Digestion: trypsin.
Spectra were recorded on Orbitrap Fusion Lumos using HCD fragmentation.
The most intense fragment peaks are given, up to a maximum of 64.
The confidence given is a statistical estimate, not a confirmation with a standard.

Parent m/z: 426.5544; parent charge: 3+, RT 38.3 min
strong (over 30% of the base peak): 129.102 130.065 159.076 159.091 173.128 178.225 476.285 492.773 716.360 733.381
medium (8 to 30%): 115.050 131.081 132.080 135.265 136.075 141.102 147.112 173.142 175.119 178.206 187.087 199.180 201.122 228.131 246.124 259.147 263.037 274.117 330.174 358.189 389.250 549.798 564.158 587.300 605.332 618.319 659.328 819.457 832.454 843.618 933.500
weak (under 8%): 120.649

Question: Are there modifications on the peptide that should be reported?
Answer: Yes. Modification(s): a diglycine remnant of ubiquitin on K9.

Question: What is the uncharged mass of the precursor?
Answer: Result 1276.641 Da; calc: (m/z − 1.00728) × 3.

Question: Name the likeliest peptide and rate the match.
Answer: ASWTVQESK(+114.04)K, probability 99%

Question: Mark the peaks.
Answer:
  147.112 y1
  389.250 y2
  476.285 y3
  605.332 y4
  733.381 y5
  832.454 y6
  933.500 y7
  159.076 b2
  129.102 y1-H2O
  716.360 y5-NH3
  358.189 y5-H2O++
  131.081 a2
  159.091 imm(W)

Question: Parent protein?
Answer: E3 ubiquitin-protein ligase RNF213 (RNF213, Q63HN8), residues 81 to 90.

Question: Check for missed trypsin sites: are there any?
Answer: No missed sites.